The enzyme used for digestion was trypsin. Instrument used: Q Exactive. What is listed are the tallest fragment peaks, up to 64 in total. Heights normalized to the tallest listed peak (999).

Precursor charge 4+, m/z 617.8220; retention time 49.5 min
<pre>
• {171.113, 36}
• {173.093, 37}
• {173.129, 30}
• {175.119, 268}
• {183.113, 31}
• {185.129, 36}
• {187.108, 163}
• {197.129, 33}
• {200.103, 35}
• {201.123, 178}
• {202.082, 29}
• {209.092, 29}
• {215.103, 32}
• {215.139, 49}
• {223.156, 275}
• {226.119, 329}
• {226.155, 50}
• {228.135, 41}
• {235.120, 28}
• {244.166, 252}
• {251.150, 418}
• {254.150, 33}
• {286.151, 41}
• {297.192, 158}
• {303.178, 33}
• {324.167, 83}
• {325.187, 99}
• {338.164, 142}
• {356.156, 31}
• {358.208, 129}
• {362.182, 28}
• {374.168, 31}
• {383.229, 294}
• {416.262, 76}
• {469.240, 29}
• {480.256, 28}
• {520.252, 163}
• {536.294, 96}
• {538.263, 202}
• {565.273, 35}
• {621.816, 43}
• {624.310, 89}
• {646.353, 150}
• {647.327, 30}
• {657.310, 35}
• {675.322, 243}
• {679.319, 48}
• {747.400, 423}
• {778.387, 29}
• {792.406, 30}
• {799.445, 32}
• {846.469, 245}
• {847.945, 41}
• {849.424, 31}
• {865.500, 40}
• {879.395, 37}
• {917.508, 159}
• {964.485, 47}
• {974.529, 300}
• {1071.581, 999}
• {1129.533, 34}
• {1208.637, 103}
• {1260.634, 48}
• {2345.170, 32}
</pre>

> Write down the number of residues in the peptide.
Peptide length = 23 residues.

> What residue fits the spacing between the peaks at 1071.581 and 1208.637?
Observed 137.056, residue mass 137.059, matched to histidine (H).

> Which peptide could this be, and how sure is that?
  HLEGTHVTANSLHPGAVTTELQR (secure)

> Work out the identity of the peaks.
| m/z | ion |
|---|---|
| 1071.581 | y10 |
| 747.400 | y6 |
| 251.150 | b2 |
| 226.119 | PGA internal |
| 974.529 | y9 |
| 223.156 | a2 |
| 175.119 | y1 |
| 846.469 | y7 |
| 675.322 | b6 |
| 538.263 | b5 |
| 201.123 | VT internal |
| 520.252 | b5-H2O |
| 917.508 | y8 |
| 646.353 | y5 |
| 338.164 | b6++ |
| 1208.637 | y11 |
| 325.187 | PGAV internal |
| 536.294 | y10++ |
| 416.262 | y3 |
| 1260.634 | b12 |
| 621.816 | b12-H2O++ |
| 847.945 | y16++ |
| 286.151 | y2-NH3 |
| 228.135 | GAV internal |
| 173.093 | TA internal |
| 171.113 | AV internal |
| 565.273 | b11-H2O++ |
| 657.310 | b6-H2O |
| 1129.533 | b11-H2O |
| 303.178 | y2 |
| 183.113 | VT-H2O internal |
| 374.168 | TANS internal |
| 173.129 | VT-CO internal |
| 647.327 | a6 |
| 202.082 | NS internal |
| 235.120 | HP internal |
| 362.182 | b3-H2O |

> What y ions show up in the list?
y1, y2, y3, y5, y6, y7, y8, y9, y10, y11 and y16.

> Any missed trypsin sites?
None were missed.